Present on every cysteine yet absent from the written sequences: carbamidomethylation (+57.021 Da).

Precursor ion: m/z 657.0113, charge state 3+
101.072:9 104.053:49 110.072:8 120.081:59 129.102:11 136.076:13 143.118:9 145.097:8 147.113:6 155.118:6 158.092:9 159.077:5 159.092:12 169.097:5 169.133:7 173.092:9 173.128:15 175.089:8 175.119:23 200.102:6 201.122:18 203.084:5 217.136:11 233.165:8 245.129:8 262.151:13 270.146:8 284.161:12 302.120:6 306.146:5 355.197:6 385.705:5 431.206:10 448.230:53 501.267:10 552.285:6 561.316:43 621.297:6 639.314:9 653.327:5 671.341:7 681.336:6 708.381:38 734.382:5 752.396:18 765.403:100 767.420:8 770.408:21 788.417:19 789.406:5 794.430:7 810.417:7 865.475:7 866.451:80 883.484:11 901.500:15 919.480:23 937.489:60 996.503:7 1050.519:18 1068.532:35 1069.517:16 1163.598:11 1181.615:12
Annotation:
  175.12 y(1) +R
  262.15 y(2) +S
  448.23 y(3) +W
  561.32 y(4) +I
  708.38 y(5) +F
  765.40 y(6) +G
  866.45 y(7) +T
  937.49 y(8) +A
  1068.53 y(9) +M
  1181.62 y(10) +L
  201.12 b(2) +LS
  501.27 b(5) +TAQ
  788.42 b(8) +STV
  901.50 b(9) +L
  158.09 y(1)-NH3
  431.21 y(3)-NH3
  919.48 y(8)-H2O
  1050.52 y(9)-H2O
  1163.60 y(10)-H2O
  284.16 b(3)-H2O
  355.20 b(4)-H2O
  671.34 b(7)-H2O
  770.41 b(8)-H2O
  883.48 b(9)-H2O
  173.13 a(2)
  145.10 TA-CO internal
  159.08 TG internal
  173.09 TA internal
  175.09 MA-CO internal
  200.10 AQ internal
  203.08 MA internal
  306.15 TGF internal
  101.07 imm. Q
  104.05 imm. M
  120.08 imm. F
  159.09 imm. W
Hits:
- LSTAQSTVLMATGFIWSR (prob. 99%)
Mods: none | Formula: C88H141N23O26S | Theoretical neutral mass: 1968.0139 Da | Error: -0.9 ppm | Taxon: Mus musculus | Precursor neutral mass: 1968.012 Da | Residues whose order the peaks leave open: L1-S2, T3-Q5, S6-V8

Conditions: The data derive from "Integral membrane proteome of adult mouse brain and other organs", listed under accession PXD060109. Source species: Mus musculus. Conditions of this sample: genotype: wild type; material: intestine; extract: integral membrane fraction (carbonate-extracted); time: adult. Protein cleavage by trypsin.